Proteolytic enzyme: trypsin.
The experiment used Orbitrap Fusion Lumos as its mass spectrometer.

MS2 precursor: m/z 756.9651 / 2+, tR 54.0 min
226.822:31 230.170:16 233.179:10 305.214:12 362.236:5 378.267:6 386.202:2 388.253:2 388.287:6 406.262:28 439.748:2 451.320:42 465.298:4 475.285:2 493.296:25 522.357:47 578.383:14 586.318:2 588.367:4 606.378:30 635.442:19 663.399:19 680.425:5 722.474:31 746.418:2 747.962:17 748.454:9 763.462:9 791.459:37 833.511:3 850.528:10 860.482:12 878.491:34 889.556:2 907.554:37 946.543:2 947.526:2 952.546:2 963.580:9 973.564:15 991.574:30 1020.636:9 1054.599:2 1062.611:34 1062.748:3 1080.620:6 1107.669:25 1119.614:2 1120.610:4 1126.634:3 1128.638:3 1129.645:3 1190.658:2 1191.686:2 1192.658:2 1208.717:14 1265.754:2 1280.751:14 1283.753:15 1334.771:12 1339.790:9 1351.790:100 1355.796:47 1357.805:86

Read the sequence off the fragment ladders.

The precursor ion at m/z 756.9651 carries charge 2+, so its neutral mass is 1511.916 Da.

y ladder (C-terminus first), start = water + proton (19.018):
y1 451.320: +432.302 = K(+304.21)
y2 522.357: +71.037 = A
y3 635.442: +113.085 = L/I
y4 722.474: +87.032 = S
y5 850.528: +128.054 = Q
y6 907.554: +57.026 = G
y7 1020.636: +113.082 = L/I
y8 1107.669: +87.033 = S
Last y -> MH+ (whole peptide): 405.25 = T with the terminal +304.21

b series (read from the N-terminus; start 1.007, a proton):
b1 406.262: +405.255 = T with the terminal +304.21
b2 493.296: +87.034 = S
b3 606.378: +113.082 = L/I
b4 663.399: +57.021 = G
b5 791.459: +128.060 = Q
b6 878.491: +87.032 = S
b7 991.574: +113.083 = L/I
b8 1062.611: +71.037 = A
Remainder from the last b ion to MH+ minus water: 432.30 = K(+304.21)

Calculated mass 1511.917 Da; matched peptide (+304.21)-TSLGQSIAK(+304.21). These steps cannot tell L from I.

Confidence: 99%
What each peak is:
m/z 305.21: whole tag
m/z 378.27: a1
m/z 386.20: internal-SLGQ
m/z 406.26: b1
m/z 451.32: y1
m/z 465.30: a2
m/z 475.29: b2-H2O
m/z 493.30: b2
m/z 522.36: y2
m/z 578.38: a3
m/z 588.37: b3-H2O
m/z 606.38: b3
m/z 635.44: y3
m/z 663.40: b4
m/z 722.47: y4
m/z 747.96: p-H2O++
m/z 748.45: p-NH3++
m/z 763.46: a5
m/z 791.46: b5
m/z 833.51: y5-NH3
m/z 850.53: y5
m/z 860.48: b6-H2O
m/z 878.49: b6
m/z 907.55: y6
m/z 963.58: a7
m/z 973.56: b7-H2O
m/z 991.57: b7
m/z 1020.64: y7
m/z 1062.61: b8
m/z 1107.67: y8